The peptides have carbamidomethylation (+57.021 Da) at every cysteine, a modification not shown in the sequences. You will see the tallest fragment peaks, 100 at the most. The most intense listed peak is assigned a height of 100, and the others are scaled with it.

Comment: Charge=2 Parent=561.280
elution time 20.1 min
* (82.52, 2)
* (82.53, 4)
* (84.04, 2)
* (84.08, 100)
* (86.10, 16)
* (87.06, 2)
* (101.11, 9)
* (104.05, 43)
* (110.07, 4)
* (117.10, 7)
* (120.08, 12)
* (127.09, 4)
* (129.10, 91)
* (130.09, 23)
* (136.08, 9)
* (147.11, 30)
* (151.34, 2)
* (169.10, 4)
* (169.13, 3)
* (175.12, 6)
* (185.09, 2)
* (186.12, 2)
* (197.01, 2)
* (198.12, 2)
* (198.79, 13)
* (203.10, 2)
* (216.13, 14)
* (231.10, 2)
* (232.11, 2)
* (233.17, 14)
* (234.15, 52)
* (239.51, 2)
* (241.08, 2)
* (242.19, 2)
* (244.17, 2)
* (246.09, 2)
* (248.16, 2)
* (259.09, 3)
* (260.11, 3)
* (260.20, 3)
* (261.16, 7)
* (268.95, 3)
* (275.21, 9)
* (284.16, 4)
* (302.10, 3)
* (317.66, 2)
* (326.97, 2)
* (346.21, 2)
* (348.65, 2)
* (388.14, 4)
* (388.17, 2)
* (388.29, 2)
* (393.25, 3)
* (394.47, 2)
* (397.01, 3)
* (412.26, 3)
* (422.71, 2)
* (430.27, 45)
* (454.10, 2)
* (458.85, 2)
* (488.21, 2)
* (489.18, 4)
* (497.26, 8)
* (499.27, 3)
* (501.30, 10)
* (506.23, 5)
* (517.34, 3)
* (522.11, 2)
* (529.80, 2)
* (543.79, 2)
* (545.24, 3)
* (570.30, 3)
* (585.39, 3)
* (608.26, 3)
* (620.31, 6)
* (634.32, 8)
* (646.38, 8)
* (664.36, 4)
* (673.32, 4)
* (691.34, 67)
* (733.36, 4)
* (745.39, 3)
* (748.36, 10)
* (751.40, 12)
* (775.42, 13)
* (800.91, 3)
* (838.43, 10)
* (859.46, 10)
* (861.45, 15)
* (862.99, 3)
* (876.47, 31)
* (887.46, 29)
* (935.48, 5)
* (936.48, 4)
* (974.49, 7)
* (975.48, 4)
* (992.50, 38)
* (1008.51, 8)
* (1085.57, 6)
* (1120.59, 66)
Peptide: GGMTEEEIKK (prob. 99%)
Molecular formula: C46H80N12O18S
Bonds covered: 7 of 9
Fragment assignments:
84.04  immonium E-H2O
84.08  immonium K-NH3
86.10  immonium L/I
87.06  a2
101.11  immonium K
104.05  immonium M
129.10  y1-H2O
130.09  y1-NH3
147.11  y1
246.09  b3
275.21  y2
388.29  y3
517.34  y4
646.38  y5
775.42  y6
876.47  y7

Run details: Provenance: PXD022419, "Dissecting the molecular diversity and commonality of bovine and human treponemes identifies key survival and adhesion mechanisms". Sample details: organism: Treponema phagedenis; material: cell pellet. The enzyme used for digestion was trypsin. Note that the instrument was Q Exactive.